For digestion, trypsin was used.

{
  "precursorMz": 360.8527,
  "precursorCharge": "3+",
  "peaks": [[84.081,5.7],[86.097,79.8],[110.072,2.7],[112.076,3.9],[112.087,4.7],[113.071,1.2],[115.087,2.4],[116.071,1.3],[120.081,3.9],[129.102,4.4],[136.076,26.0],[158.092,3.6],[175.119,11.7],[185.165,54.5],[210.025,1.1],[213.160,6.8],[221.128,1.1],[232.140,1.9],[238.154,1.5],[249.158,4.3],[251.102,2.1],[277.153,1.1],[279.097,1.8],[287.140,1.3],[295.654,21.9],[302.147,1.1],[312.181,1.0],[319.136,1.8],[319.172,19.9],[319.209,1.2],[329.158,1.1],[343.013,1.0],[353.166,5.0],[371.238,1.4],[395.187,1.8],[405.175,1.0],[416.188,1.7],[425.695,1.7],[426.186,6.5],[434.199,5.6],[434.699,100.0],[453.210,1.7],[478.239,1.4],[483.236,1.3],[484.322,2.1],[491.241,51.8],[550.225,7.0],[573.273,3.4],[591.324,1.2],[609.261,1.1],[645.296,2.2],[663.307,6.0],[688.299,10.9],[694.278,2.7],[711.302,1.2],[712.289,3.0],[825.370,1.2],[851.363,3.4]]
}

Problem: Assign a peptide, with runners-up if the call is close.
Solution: VIYDRDSGR, 0.99

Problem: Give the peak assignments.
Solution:
- y7++, 434.699
- immonium L/I, 86.097
- a2, 185.165
- immonium Y, 136.076
- y5++, 295.654
- y3, 319.172
- y1, 175.119
- y6-NH3, 688.299
- YDRD internal, 550.225
- b2, 213.160
- y7-NH3++, 426.186
- y4, 434.199
- y6++, 353.166
- immonium R-NH3, 112.087
- IY-CO internal, 249.158
- y1-NH3, 158.092
- y7-NH3, 851.363
- y5-NH3, 573.273
- YD-CO internal, 251.102
- y2, 232.140
- YD internal, 279.097
- y7-H2O++, 425.695
- y4-H2O, 416.188
- y5-NH3++, 287.140
- IY internal, 277.153
- y3-NH3, 302.147

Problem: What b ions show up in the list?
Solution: b2.

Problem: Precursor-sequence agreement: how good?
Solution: theoretical_mz=360.8526; error=+0.3 ppm.

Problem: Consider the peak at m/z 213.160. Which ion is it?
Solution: Peak m/z 213.160 -> b2: the first 2 residues (VI), charge 1+.